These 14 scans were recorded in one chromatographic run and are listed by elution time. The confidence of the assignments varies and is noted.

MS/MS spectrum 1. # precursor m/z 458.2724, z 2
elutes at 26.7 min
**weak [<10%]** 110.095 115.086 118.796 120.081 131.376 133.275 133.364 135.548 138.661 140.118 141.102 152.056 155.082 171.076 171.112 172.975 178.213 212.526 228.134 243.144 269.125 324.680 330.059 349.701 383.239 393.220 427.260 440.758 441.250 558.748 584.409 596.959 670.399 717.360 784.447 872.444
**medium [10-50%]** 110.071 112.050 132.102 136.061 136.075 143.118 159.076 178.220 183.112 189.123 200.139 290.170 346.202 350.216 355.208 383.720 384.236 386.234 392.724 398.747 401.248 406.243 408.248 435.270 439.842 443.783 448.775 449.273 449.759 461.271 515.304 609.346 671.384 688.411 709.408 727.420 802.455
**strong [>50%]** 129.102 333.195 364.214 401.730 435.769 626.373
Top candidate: NLRNKTGL
Match confidence: 99%
Monoisotopic mass: 914.5298 Da | Backbone bonds with an ion: 6 of 7 | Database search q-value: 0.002 | Organism: Homo sapiens | Residues the ladder does not order: N4-K5
Labelled peaks: 626.373 = b5 | 364.214 = b6²⁺ | 449.759 = parent-NH3²⁺ | 200.139 = a2 | 189.123 = y2 | 688.411 = y6 | 355.208 = b6-H2O²⁺ | 392.724 = b7²⁺ | 727.420 = b6 | 290.170 = y3 | 609.346 = b5-NH3 | 671.384 = y6-NH3 | 132.102 = y1 | 383.720 = b7-H2O²⁺ | 709.408 = b6-H2O | 401.248 = y7²⁺ | 384.236 = b3 | 228.134 = b2 | 670.399 = y6-H2O | 784.447 = b7 | 171.112 = y2-H2O

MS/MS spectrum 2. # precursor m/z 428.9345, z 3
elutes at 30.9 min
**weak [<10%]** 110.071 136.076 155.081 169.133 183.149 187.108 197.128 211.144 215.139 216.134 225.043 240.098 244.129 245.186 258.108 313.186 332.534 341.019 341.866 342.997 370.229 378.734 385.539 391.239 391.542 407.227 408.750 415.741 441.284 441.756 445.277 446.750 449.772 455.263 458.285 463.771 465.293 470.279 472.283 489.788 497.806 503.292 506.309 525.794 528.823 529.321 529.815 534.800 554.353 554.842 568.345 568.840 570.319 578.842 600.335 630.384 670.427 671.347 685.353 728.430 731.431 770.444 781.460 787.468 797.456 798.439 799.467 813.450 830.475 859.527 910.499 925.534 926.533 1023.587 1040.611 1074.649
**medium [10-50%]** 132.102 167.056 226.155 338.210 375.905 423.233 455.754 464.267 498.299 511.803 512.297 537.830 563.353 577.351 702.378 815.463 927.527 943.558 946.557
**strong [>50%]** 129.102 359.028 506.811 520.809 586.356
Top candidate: IPKSKTKEQIL
Match confidence: 99%
Monoisotopic mass: 1283.7813 Da | Backbone bonds with an ion: 8 of 10 | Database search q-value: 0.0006 | Organism: Homo sapiens | Residues the ladder does not order: K7-Q9
Labelled peaks: 520.809 = b9²⁺ | 586.356 = y10²⁺ | 132.102 = y1 | 946.557 = y8 | 512.297 = b9-NH3²⁺ | 577.351 = b10²⁺ | 511.803 = b9-H2O²⁺ | 537.830 = y9²⁺ | 245.186 = y2 | 1040.611 = b9 | 391.239 = y10³⁺ | 183.149 = a2 | 211.144 = b2 | 441.284 = PKSK internal | 568.840 = b10-NH3²⁺ | 731.431 = y6 | 313.186 = PKS internal | 859.527 = y7 | 630.384 = y5 | 1074.649 = y9 | 670.427 = PKSKTK internal | 529.321 = y9-NH3²⁺ | 568.345 = b10-H2O²⁺ | 445.277 = KSKT internal | 1023.587 = b9-NH3 | 528.823 = y9-H2O²⁺

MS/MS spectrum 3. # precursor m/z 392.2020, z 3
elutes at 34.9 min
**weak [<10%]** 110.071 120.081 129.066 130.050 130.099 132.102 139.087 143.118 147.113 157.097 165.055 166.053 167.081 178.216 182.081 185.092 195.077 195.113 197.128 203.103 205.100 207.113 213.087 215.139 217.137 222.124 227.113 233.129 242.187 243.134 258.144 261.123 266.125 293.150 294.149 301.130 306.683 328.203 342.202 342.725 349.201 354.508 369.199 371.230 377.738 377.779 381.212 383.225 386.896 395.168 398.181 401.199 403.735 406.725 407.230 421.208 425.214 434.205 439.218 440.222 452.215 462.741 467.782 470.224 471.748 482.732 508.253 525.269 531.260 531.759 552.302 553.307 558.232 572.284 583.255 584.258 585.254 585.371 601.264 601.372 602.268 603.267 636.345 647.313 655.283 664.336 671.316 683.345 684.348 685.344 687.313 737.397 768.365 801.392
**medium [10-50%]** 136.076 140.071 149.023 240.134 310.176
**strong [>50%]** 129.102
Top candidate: LPYHQELKM[+15.9949]
Match confidence: 90%
Monoisotopic mass: 1173.5852 Da | Backbone bonds with an ion: 7 of 8 | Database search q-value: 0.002 | Organism: Homo sapiens | Residues the ladder does not order: Q5-E6
Labelled peaks: 136.076 = immonium Y | 110.071 = immonium H | 166.053 = y1 | 401.199 = y6²⁺ | 294.149 = y2 | 768.365 = b6 | 801.392 = y6 | 407.230 = y3 | 482.732 = y7²⁺ | 531.759 = y8²⁺ 13C | 531.260 = y8²⁺ | 354.508 = y8³⁺ | 737.397 = y6-CH4SO | 664.336 = y5 | 369.199 = y6-CH4SO²⁺ | 647.313 = y5-NH3

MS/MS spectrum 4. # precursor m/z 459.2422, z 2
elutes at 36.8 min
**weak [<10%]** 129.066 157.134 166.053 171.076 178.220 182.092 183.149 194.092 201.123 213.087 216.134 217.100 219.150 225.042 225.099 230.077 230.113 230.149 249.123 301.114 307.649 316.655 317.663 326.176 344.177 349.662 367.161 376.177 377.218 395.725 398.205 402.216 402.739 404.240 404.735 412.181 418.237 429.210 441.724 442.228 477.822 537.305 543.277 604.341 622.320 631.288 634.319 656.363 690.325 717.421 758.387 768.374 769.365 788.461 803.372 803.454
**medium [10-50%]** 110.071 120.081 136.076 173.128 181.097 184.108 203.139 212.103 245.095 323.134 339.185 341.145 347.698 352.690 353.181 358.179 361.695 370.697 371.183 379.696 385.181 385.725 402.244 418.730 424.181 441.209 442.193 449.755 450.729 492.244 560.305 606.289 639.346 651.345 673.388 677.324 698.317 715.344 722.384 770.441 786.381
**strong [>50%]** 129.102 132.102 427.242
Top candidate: M[+15.9949]PIKDNAL
Match confidence: 99%
Monoisotopic mass: 916.4688 Da | Backbone bonds with an ion: 5 of 7 | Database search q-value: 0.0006 | Organism: Homo sapiens | Residues the ladder does not order: K4-N6
Labelled peaks: 427.242 = parent-CH4SO²⁺ | 132.102 = y1 | 770.441 = y7 | 722.384 = b7-CH4SO | 560.305 = y5 | 385.181 = b7-NH3²⁺ | 673.388 = y6 | 786.381 = b7 | 358.179 = b3 | 203.139 = y2 | 385.725 = y7²⁺ | 181.097 = b2-CH4SO | 715.344 = b6 | 245.095 = b2 | 639.346 = PIKDNA internal | 450.729 = parent-NH3²⁺ | 651.345 = b6-CH4SO | 698.317 = b6-NH3 | 349.662 = b6-NH3²⁺ | 217.100 = a2 | 429.210 = KDNA internal | 758.387 = a7 | 301.114 = DNA internal | 543.277 = y5-NH3 | 656.363 = y6-NH3 | 537.305 = b5-CH4SO | 768.374 = b7-H2O

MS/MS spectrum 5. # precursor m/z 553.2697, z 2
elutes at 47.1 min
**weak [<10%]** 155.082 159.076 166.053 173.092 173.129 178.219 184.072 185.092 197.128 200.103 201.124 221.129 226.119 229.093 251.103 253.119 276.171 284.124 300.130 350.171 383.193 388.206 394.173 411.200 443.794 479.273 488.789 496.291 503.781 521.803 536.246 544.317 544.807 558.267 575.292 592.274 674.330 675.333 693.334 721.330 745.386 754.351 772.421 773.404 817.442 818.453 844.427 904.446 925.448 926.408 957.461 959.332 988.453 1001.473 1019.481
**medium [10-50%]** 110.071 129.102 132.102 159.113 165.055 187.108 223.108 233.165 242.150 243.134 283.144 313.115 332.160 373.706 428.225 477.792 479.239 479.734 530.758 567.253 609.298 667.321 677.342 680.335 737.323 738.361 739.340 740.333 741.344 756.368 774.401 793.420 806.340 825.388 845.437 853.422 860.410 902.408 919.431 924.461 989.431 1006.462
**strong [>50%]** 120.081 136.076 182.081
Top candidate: VSYFKNNAY
Match confidence: 99%
Monoisotopic mass: 1104.5240 Da | Backbone bonds with an ion: 6 of 8 | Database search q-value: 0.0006 | Organism: Homo sapiens | Residues the ladder does not order: K5-N7
Labelled peaks: 136.076 = immonium Y | 120.081 = immonium F | 182.081 = y1 | 187.108 = b2 | 159.113 = a2 | 1006.462 = y8 | 756.368 = y6 | 919.431 = y7 | 609.298 = y5 | 332.160 = b3-H2O | 989.431 = y8-NH3 | 924.461 = b8 | 739.340 = y6-NH3 | 428.225 = KNNA internal | 853.422 = b7 | 902.408 = y7-NH3 | 223.108 = SY-CO internal | 253.119 = y2 | 300.130 = NNA internal | 229.093 = NN internal | 276.171 = FK internal | 592.274 = y5-NH3 | 251.103 = SY internal | 350.171 = b3 | 988.453 = y8-H2O

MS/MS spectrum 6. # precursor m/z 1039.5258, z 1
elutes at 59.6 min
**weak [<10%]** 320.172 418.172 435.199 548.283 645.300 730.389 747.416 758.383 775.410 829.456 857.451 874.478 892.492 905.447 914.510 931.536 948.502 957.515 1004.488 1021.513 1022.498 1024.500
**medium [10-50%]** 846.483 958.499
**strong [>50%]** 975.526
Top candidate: RYDLGGLVM[+15.9949]
Match confidence: 99%
Monoisotopic mass: 1038.5168 Da | Backbone bonds with an ion: 5 of 8 | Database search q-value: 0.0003 | Organism: Homo sapiens | Residues the ladder does not order: R1-Y2, G5-L7
Labelled peaks: 975.526 = parent-CH4SO | 846.483 = a8 | 435.199 = b3 | 1021.513 = parent-H2O | 874.478 = b8 | 758.383 = b7-NH3 | 747.416 = a7 | 775.410 = b7 | 857.451 = b8-NH3 | 1022.498 = parent-NH3 | 645.300 = b6-NH3 | 320.172 = b2 | 548.283 = b4

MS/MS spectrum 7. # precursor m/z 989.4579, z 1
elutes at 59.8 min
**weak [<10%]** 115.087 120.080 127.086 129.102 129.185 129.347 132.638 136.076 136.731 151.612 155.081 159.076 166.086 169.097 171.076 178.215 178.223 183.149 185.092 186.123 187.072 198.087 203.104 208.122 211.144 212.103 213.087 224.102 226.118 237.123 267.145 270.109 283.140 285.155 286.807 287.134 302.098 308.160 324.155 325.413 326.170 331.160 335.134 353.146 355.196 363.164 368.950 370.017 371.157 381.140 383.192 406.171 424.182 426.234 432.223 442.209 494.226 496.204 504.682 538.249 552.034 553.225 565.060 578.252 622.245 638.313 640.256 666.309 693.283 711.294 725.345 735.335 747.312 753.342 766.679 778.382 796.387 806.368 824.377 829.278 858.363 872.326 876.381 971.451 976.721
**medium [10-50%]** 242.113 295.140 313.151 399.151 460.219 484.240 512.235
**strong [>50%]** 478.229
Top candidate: EGDPLPGASF
Match confidence: 50%
Competing matches: EGDPLPGSAF (50%)
Labelled peaks (first sequence): 478.229 = y5 | 399.151 = b4 | 313.151 = PGAS internal | 512.235 = b5 | 484.240 = a5 | 460.219 = y5-H2O | 213.087 = DP internal | 371.157 = a4 | 383.192 = GDPL internal | 270.109 = GDP internal | 155.081 = PG internal | 183.149 = PL-CO internal | 824.377 = b9 | 211.144 = PL internal | 666.309 = b7 | 166.086 = y1 | 324.155 = y3 | 326.170 = DPL internal | 971.451 = parent-H2O | 363.164 = y4-H2O | 120.080 = immonium F | 494.226 = b5-H2O | 796.387 = a9 | 159.076 = a2 | 806.368 = b9-H2O | 185.092 = DP-CO internal | 302.098 = b3 | 638.313 = a7 | 127.086 = PG-CO internal | 187.072 = b2 | 226.118 = PGA internal

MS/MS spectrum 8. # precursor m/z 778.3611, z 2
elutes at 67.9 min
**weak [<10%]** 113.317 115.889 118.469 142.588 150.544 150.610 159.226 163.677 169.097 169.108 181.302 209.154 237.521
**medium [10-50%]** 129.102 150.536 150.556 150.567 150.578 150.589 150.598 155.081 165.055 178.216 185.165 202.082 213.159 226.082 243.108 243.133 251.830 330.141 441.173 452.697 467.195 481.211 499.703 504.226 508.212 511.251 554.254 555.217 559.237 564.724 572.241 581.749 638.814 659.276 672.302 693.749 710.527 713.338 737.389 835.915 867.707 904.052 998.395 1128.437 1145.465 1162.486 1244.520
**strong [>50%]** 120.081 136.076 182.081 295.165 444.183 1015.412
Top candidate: NSQNQSNNQFVLY
Match confidence: 99%
Monoisotopic mass: 1554.7063 Da | Backbone bonds with an ion: 9 of 12 | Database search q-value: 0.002 | Organism: Homo sapiens | Residues the ladder does not order: N1-S2, N7-Q9
Labelled peaks: 120.081 = immonium F | 295.165 = y2 | 1015.412 = b9 | 136.076 = immonium Y | 182.081 = y1 | 444.183 = b4 | 572.241 = b5 | 998.395 = b9-NH3 | 185.165 = VL-CO internal | 1162.486 = b10 | 1145.465 = b10-NH3 | 555.217 = b5-NH3 | 659.276 = b6 | 1244.520 = b11-NH3 | 243.108 = QN internal | 213.159 = VL internal | 330.141 = b3 | 202.082 = b2

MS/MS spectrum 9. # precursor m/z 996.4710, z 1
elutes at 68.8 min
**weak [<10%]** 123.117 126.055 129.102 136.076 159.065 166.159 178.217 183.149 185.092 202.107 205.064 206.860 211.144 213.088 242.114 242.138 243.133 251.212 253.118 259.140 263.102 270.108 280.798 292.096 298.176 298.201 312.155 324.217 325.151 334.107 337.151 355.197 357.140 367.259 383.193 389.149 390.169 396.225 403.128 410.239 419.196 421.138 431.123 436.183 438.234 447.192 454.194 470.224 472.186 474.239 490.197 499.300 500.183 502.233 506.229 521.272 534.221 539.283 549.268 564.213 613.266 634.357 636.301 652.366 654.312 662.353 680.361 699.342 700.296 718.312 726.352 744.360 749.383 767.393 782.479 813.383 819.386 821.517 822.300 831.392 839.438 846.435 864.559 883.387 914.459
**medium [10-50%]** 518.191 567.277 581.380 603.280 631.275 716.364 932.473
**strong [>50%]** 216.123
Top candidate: LPSGM[+15.9949]EISF
Match confidence: 99%
Monoisotopic mass: 995.4634 Da | Backbone bonds with an ion: 8 of 8 | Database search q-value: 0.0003 | Organism: Homo sapiens | Residues the ladder does not order: none
Labelled peaks: 631.275 = b6 | 567.277 = b6-CH4SO | 716.364 = a7 | 932.473 = parent-CH4SO | 603.280 = a6 | 680.361 = b7-CH4SO | 744.360 = b7 | 183.149 = a2 | 883.387 = y8 | 502.233 = b5 | 613.266 = b6-H2O | 819.386 = y8-CH4SO | 438.234 = b5-CH4SO | 211.144 = b2 | 767.393 = b8-CH4SO | 831.392 = b8 | 355.197 = b4 | 298.176 = b3 | 474.239 = a5 | 813.383 = b8-H2O | 726.352 = b7-H2O | 253.118 = y2

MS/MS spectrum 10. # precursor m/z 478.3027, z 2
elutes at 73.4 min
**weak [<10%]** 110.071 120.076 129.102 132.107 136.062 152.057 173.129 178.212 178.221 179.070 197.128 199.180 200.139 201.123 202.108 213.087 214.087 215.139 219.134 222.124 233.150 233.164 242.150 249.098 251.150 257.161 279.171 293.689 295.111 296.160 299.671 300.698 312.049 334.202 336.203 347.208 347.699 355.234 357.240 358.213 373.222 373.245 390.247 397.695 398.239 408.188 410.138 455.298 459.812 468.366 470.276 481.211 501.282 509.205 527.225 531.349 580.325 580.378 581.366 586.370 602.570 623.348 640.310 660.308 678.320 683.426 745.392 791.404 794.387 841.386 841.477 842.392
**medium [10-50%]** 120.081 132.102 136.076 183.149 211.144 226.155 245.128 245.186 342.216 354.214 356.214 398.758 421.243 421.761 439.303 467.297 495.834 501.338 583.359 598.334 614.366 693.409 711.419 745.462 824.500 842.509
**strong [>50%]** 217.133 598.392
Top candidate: LPFPKQIL
Match confidence: 99%
Monoisotopic mass: 954.5902 Da | Backbone bonds with an ion: 7 of 7 | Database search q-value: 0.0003 | Organism: Homo sapiens | Residues the ladder does not order: none
Labelled peaks: 598.392 = y5 | 217.133 = PF-CO internal | 421.761 = y7²⁺ | 120.081 = immonium F | 745.462 = y6 | 245.128 = PF internal | 132.102 = y1 | 711.419 = b6 | 211.144 = b2 | 183.149 = a2 | 467.297 = PKQI internal | 226.155 = PK internal | 354.214 = PKQ internal | 842.509 = y7 | 356.214 = b6²⁺ | 824.500 = b7 | 501.338 = y4 | 245.186 = y2 | 583.359 = b5 | 598.334 = PFPKQ internal | 693.409 = b6-H2O | 501.282 = FPKQ internal | 358.213 = b3 | 581.366 = y5-NH3 | 373.245 = y3 | 470.276 = PFPK internal | 373.222 = FPK internal | 242.150 = QI internal | 683.426 = a6 | 347.208 = b6-H2O²⁺ | 355.234 = y3-H2O | 257.161 = KQ internal | 347.699 = b6-NH3²⁺

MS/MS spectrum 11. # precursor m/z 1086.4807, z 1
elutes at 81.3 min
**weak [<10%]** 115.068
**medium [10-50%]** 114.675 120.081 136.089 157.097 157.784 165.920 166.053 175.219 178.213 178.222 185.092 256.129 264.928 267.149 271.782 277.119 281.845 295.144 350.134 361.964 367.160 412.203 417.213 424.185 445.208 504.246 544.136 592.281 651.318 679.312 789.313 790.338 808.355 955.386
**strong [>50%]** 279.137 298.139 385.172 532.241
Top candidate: SPAEFFELM[+15.9949]
Match confidence: 99%
Monoisotopic mass: 1085.4739 Da | Backbone bonds with an ion: 7 of 8 | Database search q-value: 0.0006 | Organism: Homo sapiens | Residues the ladder does not order: S1-P2
Labelled peaks: 385.172 = b4 | 298.139 = PAE internal | 279.137 = y2 | 532.241 = b5 | 166.053 = y1 | 277.119 = EF internal | 445.208 = PAEF internal | 120.081 = immonium F | 185.092 = b2 | 256.129 = b3 | 679.312 = b6 | 504.246 = a5 | 424.185 = EFF internal | 267.149 = FF-CO internal | 157.097 = a2 | 367.160 = b4-H2O | 592.281 = PAEFF internal | 790.338 = b7-H2O | 295.144 = FF internal | 808.355 = b7 | 651.318 = a6

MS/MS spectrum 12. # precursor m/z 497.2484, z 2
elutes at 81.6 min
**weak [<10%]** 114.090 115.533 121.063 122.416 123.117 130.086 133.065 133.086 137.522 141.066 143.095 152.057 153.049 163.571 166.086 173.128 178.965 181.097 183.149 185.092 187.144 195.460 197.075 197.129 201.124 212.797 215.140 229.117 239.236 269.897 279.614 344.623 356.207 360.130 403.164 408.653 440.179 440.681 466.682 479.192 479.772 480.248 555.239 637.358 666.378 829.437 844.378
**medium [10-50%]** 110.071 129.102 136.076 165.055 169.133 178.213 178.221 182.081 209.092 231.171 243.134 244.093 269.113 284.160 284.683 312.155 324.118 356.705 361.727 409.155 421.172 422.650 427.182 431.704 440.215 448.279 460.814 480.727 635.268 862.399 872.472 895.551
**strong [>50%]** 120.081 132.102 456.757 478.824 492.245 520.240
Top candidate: [-17.0265]-QPDPVDQVL
Match confidence: 99%
Monoisotopic mass: 992.4815 Da | Backbone bonds with an ion: 7 of 8 | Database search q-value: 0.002 | Organism: Homo sapiens | Residues the ladder does not order: Q1-P2
Labelled peaks: 132.102 = y1 | 492.245 = a5 | 520.240 = b5 | 635.268 = b6 | 421.172 = b4 | 312.155 = DPV internal | 209.092 = b2 | 231.171 = y2 | 427.182 = DPVD internal | 862.399 = b8 | 440.215 = PVDQ internal | 324.118 = b3 | 403.164 = b4-H2O | 181.097 = a2 | 844.378 = b8-H2O | 114.090 = y1-H2O

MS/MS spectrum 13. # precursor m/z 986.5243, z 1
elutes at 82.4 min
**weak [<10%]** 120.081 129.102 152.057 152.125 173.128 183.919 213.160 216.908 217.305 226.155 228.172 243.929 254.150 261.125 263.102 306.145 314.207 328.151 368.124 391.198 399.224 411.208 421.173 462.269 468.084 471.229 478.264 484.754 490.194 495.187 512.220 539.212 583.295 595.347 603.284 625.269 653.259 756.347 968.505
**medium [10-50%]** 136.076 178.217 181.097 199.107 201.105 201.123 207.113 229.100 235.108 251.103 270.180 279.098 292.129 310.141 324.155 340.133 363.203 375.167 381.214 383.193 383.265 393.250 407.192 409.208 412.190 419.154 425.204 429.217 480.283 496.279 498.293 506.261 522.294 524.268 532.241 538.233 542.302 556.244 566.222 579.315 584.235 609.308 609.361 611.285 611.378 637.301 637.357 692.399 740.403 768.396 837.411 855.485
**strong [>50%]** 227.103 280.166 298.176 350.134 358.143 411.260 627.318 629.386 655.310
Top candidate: MPEPTVLSL
Match confidence: 99%
Monoisotopic mass: 985.5154 Da | Backbone bonds with an ion: 6 of 8 | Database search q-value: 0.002 | Organism: Homo sapiens | Residues the ladder does not order: P4-T5, S8-L9
Labelled peaks: 298.176 = PTV internal | 358.143 = b3 | 280.166 = PTV-H2O internal | 411.260 = PTVL internal | 655.310 = b6 | 629.386 = y6 | 627.318 = a6 | 556.244 = b5 | 637.357 = PEPTVL internal | 538.233 = b5-H2O | 637.301 = b6-H2O | 768.396 = b7 | 524.268 = PEPTV internal | 229.100 = b2 | 740.403 = a7 | 201.123 = y2-H2O | 498.293 = PTVLS internal | 425.204 = PEPT internal | 201.105 = a2 | 611.378 = y6-H2O | 837.411 = b8-H2O | 855.485 = y8 | 310.141 = EPT-H2O internal | 324.155 = PEP internal | 314.207 = y3-H2O | 306.145 = PEP-H2O internal | 968.505 = parent-H2O | 328.151 = EPT internal

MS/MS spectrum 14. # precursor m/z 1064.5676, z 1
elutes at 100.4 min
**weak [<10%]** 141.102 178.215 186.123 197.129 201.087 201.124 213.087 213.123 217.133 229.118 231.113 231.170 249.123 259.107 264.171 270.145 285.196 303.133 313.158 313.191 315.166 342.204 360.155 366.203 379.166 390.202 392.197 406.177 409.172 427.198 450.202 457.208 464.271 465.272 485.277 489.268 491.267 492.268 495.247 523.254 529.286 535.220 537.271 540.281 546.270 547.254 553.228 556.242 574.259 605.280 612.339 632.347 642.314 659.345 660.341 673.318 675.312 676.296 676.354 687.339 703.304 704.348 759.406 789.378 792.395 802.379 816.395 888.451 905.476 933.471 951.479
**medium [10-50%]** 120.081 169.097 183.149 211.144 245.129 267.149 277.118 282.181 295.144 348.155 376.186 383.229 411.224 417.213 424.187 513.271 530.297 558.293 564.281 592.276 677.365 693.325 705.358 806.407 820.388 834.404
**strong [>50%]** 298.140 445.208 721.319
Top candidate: LPAEFFEVL
Match confidence: 99%
Monoisotopic mass: 1063.5590 Da | Backbone bonds with an ion: 8 of 8 | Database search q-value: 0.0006 | Organism: Homo sapiens | Residues the ladder does not order: none
Labelled peaks: 411.224 = b4 | 530.297 = a5 | 834.404 = b7 | 677.365 = a6 | 558.293 = b5 | 211.144 = b2 | 705.358 = b6 | 282.181 = b3 | 383.229 = a4 | 120.081 = immonium F | 183.149 = a2 | 806.407 = a7 | 933.471 = b8 | 540.281 = b5-H2O | 905.476 = a8 | 951.479 = y8 | 816.395 = b7-H2O | 231.170 = y2 | 489.268 = y4-H2O | 342.204 = y3-H2O

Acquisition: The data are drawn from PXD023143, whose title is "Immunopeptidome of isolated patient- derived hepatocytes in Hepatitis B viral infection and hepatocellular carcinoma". The sample under study is from Homo sapiens. Sample details: extract: HLA-I bound peptides (immunoprecipitation). Undigested sample; no protease applied. Acquisition: HCD on Orbitrap Fusion Lumos.